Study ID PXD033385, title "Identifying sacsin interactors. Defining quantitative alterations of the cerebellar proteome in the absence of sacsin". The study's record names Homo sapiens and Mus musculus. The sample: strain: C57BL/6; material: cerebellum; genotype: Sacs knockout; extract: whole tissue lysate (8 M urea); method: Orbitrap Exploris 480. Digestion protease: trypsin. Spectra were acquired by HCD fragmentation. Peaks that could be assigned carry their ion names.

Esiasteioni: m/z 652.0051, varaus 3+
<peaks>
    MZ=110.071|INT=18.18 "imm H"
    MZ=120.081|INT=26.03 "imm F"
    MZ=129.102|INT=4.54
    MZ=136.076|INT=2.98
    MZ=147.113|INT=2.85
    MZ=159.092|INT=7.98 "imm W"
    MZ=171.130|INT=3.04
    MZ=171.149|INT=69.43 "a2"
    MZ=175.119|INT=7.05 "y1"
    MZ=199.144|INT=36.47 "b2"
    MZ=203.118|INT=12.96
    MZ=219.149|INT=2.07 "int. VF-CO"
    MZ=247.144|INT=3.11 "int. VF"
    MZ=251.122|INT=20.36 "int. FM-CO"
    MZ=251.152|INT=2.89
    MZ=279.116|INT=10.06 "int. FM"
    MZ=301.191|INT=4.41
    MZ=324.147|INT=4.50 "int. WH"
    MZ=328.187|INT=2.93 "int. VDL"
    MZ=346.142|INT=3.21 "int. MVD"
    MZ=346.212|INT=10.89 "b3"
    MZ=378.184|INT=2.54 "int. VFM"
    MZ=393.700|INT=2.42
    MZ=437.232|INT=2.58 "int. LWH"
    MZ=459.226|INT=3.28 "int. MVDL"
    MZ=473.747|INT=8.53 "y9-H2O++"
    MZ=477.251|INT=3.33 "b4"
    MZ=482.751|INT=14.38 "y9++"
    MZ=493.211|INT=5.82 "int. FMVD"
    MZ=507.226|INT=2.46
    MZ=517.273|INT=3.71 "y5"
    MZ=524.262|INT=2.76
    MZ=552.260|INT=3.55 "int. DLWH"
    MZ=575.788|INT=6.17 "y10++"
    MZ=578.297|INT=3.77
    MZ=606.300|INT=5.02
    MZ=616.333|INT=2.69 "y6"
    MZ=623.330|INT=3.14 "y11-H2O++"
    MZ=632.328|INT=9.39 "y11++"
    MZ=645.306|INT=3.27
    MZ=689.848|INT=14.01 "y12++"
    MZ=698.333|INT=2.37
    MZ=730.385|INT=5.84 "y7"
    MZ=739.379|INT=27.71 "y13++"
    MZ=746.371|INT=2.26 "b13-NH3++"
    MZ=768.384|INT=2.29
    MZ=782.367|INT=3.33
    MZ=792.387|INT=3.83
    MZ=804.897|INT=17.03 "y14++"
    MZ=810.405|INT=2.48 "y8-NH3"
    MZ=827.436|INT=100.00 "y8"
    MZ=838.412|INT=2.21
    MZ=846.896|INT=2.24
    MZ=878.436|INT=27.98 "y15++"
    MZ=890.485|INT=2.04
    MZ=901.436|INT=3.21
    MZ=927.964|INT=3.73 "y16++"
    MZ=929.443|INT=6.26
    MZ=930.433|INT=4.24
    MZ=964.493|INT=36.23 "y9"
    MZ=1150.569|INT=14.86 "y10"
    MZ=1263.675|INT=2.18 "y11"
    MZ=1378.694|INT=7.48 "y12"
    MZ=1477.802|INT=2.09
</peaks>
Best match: VVFMVDLWHPNVAAAER
Estimated confidence: firm
Other candidates: none in contention
PTMs: none
Elemental formula: C90H136N24O23S
Monoisotopic mass: 1952.9931 Da
Error: +0.2 ppm
Explained intensity: 86%
Observed mass: 1952.993 Da
Residues whose order the peaks leave open: A13-E16